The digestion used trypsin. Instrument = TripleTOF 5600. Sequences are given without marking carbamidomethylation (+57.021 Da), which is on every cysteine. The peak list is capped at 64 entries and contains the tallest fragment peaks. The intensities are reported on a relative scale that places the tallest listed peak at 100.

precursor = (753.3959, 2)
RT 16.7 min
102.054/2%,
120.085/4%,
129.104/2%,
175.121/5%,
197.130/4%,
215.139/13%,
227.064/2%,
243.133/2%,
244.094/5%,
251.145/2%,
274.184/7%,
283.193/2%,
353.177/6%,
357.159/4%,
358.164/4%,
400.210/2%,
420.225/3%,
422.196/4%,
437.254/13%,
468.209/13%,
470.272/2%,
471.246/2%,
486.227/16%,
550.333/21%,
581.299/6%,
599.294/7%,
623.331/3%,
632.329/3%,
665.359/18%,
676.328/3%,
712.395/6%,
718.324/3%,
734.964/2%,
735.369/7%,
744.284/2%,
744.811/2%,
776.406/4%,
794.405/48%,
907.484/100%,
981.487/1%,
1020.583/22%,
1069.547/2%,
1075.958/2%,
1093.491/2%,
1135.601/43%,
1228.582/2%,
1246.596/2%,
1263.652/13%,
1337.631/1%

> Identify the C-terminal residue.
Arginine, R.

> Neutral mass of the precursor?
1504.777 Da, where the mass equals 2 times (m/z − 1.00728).

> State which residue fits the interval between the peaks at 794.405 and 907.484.
A difference of 113.079 is observed; it matches leucine or isoleucine (L/I), residue mass 113.084.

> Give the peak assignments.
y1 175.121
y2 274.184
y3 437.254
y4 550.333
y5 665.359
y6 794.405
y7 907.484
y8 1020.583
y9 1135.601
y10 1263.652
y10^2 632.329
b2 243.133
b4 486.227
b5 599.294
b6 712.395
b9 1069.547
y3-17 420.225
y6-18 776.406
y10-18^2 623.331
b3-18 353.177
b4-18 468.209
b5-18 581.299
a1 102.054
a2 215.139
internal QD 244.094
internal DILE 471.246

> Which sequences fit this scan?
EIQDILEDIYVR - 99%

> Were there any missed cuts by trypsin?
Zero missed sites.

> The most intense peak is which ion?
m/z 907.484 is due to y7, that is, the last 7 residues (LEDIYVR), charge 1+.